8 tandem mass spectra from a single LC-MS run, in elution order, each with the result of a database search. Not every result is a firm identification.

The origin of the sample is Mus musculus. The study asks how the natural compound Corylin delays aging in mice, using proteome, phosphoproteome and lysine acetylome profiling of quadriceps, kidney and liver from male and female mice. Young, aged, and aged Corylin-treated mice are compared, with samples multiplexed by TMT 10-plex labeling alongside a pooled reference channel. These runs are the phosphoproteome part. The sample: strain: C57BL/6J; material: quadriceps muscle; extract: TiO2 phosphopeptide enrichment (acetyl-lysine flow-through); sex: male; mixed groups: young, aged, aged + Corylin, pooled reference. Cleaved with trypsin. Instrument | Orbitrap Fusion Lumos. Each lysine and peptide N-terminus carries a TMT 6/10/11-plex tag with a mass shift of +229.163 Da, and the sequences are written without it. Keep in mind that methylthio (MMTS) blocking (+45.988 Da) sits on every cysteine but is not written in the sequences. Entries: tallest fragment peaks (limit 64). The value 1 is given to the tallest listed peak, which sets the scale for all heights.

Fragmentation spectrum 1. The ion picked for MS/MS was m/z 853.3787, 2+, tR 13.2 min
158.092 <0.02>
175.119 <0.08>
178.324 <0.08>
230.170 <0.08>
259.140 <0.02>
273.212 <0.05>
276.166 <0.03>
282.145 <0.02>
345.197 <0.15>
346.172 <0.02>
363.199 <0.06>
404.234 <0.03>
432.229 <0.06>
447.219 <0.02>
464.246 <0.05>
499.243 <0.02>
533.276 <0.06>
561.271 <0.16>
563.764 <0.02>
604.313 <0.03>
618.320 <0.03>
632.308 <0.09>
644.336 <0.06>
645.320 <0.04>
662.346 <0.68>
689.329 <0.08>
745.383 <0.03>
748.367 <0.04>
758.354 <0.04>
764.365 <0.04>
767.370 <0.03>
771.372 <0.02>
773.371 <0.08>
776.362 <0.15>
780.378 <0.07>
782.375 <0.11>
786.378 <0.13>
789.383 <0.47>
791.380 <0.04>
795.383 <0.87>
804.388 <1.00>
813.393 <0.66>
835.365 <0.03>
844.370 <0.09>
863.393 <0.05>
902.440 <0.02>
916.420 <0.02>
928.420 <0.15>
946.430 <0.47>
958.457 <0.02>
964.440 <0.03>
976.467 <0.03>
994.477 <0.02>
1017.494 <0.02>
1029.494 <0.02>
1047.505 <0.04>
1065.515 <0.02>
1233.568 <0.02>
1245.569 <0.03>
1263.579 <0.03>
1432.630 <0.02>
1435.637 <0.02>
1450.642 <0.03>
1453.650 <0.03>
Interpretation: DSEAGSST[+79.9663]PTTSTR (confidence 98%)
Assigned peaks:
y1-NH3	158.092
y1	175.119
tag ion	230.170
y2-NH3	259.140
y2	276.166
b1	345.197
y3-NH3	346.172
y3	363.199
a2	404.234
b2	432.229
y4-NH3	447.219
y4	464.246
a3	533.276
b3	561.271
a4	604.313
b4	632.308
y6-H2O	644.336
y6-NH3	645.320
y6	662.346
b5	689.329
y7-H3PO4	745.383
a6	748.367
b6-H2O	758.354
b6	776.362
p-H3PO4++	804.388
p-H2O++	844.370
b7	863.393
b8-H3PO4	946.430
y10-H3PO4	976.467
y11-H3PO4	1047.505
b11-H3PO4	1245.569
y13-H3PO4	1263.579

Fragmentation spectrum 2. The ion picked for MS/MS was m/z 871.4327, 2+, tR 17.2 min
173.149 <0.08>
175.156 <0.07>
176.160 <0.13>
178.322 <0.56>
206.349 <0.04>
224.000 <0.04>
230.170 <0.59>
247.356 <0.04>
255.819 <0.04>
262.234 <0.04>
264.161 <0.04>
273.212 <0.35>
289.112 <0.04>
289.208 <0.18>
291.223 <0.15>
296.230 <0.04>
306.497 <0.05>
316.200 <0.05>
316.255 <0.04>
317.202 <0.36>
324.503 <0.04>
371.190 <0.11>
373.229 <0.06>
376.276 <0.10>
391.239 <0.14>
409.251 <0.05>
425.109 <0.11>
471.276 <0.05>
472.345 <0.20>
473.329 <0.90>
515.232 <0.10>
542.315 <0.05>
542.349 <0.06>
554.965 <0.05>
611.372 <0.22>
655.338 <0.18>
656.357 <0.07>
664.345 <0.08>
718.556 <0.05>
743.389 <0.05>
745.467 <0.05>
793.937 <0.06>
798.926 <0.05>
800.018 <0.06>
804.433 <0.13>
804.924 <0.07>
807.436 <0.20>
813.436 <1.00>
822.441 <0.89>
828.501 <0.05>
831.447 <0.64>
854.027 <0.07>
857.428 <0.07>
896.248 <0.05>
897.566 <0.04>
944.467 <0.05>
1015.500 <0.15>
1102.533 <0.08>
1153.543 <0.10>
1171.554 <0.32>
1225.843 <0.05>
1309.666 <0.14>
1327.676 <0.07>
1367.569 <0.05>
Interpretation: SPGANSNSASS[+79.9663]PK (confidence 99%)
Assigned peaks:
tag ion	230.170
int. SNS	289.112
a1	289.208
b1	317.202
y1	376.276
b3	471.276
y2	473.329
b4	542.315
y3-H3PO4	542.349
b5	656.357
y12-H3PO4++	664.345
b6	743.389
p-H3PO4++	822.441
b7	857.428
b8	944.467
b9	1015.500
b10	1102.533
b11-H3PO4	1171.554
y12-H3PO4	1327.676

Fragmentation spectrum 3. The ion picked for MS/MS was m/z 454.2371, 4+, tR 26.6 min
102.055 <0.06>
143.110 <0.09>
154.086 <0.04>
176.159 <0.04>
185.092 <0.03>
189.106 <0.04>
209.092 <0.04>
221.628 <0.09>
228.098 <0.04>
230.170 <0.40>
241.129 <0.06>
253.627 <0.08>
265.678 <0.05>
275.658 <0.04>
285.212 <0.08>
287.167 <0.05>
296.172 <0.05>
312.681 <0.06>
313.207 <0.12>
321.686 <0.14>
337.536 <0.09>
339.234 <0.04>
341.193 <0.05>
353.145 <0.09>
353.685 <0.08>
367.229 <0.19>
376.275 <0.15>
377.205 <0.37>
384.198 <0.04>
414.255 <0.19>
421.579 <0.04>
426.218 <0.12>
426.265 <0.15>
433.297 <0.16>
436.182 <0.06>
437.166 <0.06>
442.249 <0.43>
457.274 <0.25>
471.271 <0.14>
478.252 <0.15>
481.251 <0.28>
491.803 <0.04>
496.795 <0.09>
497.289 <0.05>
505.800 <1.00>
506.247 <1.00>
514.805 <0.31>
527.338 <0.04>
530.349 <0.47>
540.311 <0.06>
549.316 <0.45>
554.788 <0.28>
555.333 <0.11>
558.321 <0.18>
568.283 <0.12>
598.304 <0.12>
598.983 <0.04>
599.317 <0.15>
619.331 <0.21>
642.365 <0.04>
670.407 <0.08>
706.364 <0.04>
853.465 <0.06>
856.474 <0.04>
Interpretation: M[+15.9949]ELSPSRAS[+79.9663]PGK (confidence 90%) / M[+15.9949]ELSPS[+79.9663]RASPGK (confidence 10%)
The peaks do not settle the modification site.
Assigned peaks for the leading candidate:
immonium E	102.055
int. SP	185.092
tag ion	230.170
y3++	265.678
int. PSR	341.193
y1	376.275
b1	377.205
y2	433.297
b2-CH4SO	442.249
y7-H3PO4++	457.274
a2	478.252
y8-H3PO4++	505.800
b2	506.247
y3	530.349
y9-H3PO4++	549.316
y8++	554.788
b3-CH4SO	555.333
y9++	598.304
b3	619.331
b4-CH4SO	642.365
y5-H3PO4	670.407
b4	706.364

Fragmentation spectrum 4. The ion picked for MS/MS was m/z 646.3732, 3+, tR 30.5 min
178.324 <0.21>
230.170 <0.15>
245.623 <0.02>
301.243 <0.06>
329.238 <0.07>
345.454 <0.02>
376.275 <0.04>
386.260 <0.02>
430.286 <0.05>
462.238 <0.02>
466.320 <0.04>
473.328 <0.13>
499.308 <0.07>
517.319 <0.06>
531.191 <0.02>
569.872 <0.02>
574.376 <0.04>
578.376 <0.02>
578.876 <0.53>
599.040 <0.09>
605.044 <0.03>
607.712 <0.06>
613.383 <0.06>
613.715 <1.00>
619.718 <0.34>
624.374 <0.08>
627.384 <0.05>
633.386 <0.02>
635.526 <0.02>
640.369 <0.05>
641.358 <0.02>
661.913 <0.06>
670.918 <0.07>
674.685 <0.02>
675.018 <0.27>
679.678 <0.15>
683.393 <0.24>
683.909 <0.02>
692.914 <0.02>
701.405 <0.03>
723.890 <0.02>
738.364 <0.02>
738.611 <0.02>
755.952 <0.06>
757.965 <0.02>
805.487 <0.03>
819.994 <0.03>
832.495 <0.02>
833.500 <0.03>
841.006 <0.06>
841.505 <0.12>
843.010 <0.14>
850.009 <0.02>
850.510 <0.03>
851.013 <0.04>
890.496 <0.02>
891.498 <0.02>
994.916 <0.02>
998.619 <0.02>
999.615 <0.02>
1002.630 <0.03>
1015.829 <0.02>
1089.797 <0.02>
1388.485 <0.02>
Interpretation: VTSPS[+79.9663]PQKTPK (confidence 98%)
Assigned peaks:
tag ion	230.170
a1	301.243
b1	329.238
y1	376.275
b2	430.286
y4++	466.320
y2	473.328
b3-H2O	499.308
b3	517.319
y6-H2O++	569.872
y3	574.376
y6++	578.876
y7-H3PO4++	613.383
p-H3PO4+++	613.715
b8-H3PO4++	633.386
p-H2O+++	640.369
y8-H3PO4++	661.913
b5-H3PO4	683.393
b9-H3PO4++	683.909
b9-H2O++	723.890
y10-H3PO4++	755.952

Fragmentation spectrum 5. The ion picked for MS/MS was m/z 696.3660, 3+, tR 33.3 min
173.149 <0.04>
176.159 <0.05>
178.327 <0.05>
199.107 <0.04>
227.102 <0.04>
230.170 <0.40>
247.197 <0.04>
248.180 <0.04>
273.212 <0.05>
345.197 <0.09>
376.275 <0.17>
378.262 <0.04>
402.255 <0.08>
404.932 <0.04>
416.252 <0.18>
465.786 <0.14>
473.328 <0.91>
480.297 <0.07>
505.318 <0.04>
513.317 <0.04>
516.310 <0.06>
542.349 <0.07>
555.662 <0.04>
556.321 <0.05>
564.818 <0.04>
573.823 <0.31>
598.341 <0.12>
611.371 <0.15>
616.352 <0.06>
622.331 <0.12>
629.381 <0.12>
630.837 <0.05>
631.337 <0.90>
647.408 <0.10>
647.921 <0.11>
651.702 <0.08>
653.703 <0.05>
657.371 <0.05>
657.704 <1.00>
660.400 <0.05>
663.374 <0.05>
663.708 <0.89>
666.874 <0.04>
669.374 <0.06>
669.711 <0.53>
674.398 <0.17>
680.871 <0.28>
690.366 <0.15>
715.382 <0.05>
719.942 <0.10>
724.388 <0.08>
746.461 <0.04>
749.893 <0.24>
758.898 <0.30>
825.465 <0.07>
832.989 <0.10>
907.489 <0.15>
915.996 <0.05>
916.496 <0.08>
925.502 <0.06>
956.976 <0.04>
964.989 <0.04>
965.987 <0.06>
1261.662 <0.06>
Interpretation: DKEVTDDVSS[+79.9663]PK (confidence 95%) / DKEVTDDVS[+79.9663]SPK (confidence 5%)
The peaks do not settle the modification site.
Assigned peaks for the leading candidate:
tag ion	230.170
b1	345.197
y1	376.275
b3++	416.252
b4++	465.786
y2	473.328
b5++	516.310
y3-H3PO4	542.349
b6-H2O++	564.818
b6++	573.823
b7-H2O++	622.331
y4-H3PO4	629.381
b7++	631.337
p-H3PO4+++	663.708
b8++	680.871
p-H2O+++	690.366
b9-H2O++	715.382
b9++	724.388
b10-H3PO4++	758.898
b7	1261.662

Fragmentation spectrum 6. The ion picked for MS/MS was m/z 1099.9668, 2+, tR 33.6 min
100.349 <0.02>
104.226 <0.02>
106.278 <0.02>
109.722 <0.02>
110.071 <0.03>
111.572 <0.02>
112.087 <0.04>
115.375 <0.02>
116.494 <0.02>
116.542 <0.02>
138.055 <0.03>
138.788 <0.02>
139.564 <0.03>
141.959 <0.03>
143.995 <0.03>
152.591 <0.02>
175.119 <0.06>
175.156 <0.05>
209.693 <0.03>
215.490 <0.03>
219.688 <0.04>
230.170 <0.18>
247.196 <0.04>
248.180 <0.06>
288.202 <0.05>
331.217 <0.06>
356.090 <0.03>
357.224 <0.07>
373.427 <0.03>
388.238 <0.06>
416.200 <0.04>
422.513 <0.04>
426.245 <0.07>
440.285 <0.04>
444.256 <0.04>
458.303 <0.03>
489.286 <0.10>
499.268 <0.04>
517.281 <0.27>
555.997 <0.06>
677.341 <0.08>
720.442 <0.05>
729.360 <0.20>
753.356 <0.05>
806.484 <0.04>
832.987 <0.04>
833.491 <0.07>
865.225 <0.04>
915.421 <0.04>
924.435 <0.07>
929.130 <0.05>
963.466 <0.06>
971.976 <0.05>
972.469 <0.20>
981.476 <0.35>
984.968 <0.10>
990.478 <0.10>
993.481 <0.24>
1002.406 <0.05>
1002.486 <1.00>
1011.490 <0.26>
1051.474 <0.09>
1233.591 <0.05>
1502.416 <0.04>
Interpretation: TGEPDEEEGT[+79.9663]FRSS[+79.9663]IR (confidence 75%) / TGEPDEEEGTFRS[+79.9663]S[+79.9663]IR (confidence 10%) / TGEPDEEEGT[+79.9663]FRS[+79.9663]SIR (confidence 10%)
The peaks do not settle the modification site.
Assigned peaks for the leading candidate:
immonium R-NH3	112.087
y1	175.119
tag ion	230.170
y2	288.202
b1	331.217
y3-H3PO4	357.224
b2	388.238
y4-H3PO4	444.256
a3	489.286
b3-H2O	499.268
b3	517.281
b5	729.360

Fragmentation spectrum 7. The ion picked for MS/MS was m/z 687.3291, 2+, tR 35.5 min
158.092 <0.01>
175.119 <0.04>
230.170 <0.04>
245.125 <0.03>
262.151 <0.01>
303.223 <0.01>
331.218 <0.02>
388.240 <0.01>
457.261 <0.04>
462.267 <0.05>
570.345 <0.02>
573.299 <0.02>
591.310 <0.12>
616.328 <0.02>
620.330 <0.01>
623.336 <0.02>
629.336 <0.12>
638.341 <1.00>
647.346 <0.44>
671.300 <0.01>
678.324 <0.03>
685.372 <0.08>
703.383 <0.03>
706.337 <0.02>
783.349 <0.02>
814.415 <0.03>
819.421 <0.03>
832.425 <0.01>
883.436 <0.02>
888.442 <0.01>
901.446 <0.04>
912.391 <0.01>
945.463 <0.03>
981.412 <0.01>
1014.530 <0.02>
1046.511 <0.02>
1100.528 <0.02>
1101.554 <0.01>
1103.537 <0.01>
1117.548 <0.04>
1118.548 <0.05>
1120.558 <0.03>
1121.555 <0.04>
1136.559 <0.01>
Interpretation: TGS[+79.9663]LDESLSR (confidence 99%)
Assigned peaks:
y1-NH3	158.092
y1	175.119
tag ion	230.170
y2-NH3	245.125
y2	262.151
a1	303.223
b1	331.218
b2	388.240
b3-H3PO4	457.261
y4	462.267
b4-H3PO4	570.345
y5-H2O	573.299
y5	591.310
p-H3PO4++	638.341
p-H2O++	678.324
b5-H3PO4	685.372
y6	706.337
b5	783.349
b6-H3PO4	814.415
y7	819.421
y8-H3PO4	888.442
b7-H3PO4	901.446
b6	912.391
y9-H3PO4	945.463
b7-H2O	981.412
b8-H3PO4	1014.530
b9-H3PO4	1101.554

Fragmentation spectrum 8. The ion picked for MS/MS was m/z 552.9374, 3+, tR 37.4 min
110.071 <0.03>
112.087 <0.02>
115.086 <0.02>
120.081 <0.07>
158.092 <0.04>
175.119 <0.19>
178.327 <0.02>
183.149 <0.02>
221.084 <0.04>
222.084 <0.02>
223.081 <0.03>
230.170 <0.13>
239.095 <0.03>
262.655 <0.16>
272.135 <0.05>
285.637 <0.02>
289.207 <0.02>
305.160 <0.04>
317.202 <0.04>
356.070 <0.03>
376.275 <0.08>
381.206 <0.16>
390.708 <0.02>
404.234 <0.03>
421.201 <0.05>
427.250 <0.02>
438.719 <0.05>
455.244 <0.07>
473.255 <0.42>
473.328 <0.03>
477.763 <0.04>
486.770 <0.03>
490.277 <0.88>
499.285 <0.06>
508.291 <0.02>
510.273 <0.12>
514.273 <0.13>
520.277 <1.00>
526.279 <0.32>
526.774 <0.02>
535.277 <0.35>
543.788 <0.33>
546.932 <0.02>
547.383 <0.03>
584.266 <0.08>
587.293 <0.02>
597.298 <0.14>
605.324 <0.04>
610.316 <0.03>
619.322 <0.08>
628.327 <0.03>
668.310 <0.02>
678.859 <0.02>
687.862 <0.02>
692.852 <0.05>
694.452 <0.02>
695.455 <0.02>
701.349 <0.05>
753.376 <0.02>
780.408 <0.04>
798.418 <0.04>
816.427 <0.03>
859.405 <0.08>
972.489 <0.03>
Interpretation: SSS[+79.9663]PLDRDPAFR (confidence 99%)
Assigned peaks:
immonium R-NH3	112.087
immonium F	120.081
y1-NH3	158.092
y1	175.119
tag ion	230.170
int. DR	272.135
a1	289.207
y2-NH3	305.160
b1	317.202
y6++	381.206
b2	404.234
y7++	438.719
b3-H3PO4	473.255
b7-H3PO4++	477.763
y4	490.277
p-H3PO4+++	520.277
b8-H3PO4++	535.277
y9++	543.788
p-H2O+++	546.932
b8++	584.266
y5-H2O	587.293
int. PLDRD	597.298
b10-H3PO4++	619.322
b10++	668.310
b11-H3PO4++	692.852
b6-H3PO4	798.418
y7-NH3	859.405
y8-NH3	972.489